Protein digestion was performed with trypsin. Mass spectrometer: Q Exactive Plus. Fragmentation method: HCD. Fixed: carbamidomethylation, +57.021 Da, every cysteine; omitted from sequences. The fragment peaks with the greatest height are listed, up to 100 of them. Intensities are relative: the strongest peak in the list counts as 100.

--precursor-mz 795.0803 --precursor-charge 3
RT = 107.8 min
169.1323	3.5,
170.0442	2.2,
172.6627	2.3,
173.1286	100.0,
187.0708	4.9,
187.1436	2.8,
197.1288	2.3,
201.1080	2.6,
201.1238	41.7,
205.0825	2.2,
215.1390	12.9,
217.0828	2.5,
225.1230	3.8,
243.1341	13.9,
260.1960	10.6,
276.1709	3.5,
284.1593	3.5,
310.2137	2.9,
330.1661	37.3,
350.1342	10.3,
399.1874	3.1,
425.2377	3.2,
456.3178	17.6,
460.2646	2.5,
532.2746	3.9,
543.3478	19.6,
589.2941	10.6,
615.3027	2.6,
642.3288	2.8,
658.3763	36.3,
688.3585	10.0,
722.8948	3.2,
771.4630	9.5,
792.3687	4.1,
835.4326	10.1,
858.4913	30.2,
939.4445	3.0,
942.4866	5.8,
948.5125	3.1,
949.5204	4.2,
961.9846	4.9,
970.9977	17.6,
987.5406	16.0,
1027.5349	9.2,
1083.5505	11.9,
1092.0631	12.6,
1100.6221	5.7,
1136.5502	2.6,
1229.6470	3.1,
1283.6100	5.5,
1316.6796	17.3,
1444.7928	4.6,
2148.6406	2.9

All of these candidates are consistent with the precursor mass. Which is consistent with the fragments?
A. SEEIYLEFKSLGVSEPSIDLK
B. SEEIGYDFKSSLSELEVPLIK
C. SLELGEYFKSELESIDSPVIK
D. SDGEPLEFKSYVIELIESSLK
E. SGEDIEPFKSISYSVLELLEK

C, peptide SLELGEYFKSELESIDSPVIK. b and y ions matched: 3 for A, 3 for B, 21 for C, 2 for D and 0 for E.

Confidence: secure
Identified fragments:
* 260.1960 = y2
* 456.3178 = y4
* 543.3478 = y5
* 658.3763 = y6
* 771.4630 = y7
* 858.4913 = y8
* 987.5406 = y9
* 1100.6221 = y10
* 1229.6470 = y11
* 1316.6796 = y12
* 1444.7928 = y13
* 722.8948 = y13 2+
* 942.4866 = y16 2+
* 970.9977 = y17 2+
* 1027.5349 = y18 2+
* 1092.0631 = y19 2+
* 201.1238 = b2
* 330.1661 = b3
* 792.3687 = b7
* 939.4445 = b8
* 1283.6100 = b11
* 961.9846 = y17-H2O 2+
* 1083.5505 = y19-NH3 2+
* 425.2377 = b4-H2O
* 1136.5502 = b10-H2O
* 173.1286 = a2
* 169.1323 = internal PV-CO
* 187.0708 = internal GE
* 197.1288 = internal PV
* 215.1390 = internal LE-CO
* 217.0828 = internal SE
* 225.1230 = internal LE-H2O
* 243.1341 = internal LE
* 276.1709 = internal FK
* 284.1593 = internal SPV
* 310.2137 = internal PVI
* 350.1342 = internal GEY
* 399.1874 = internal DSPV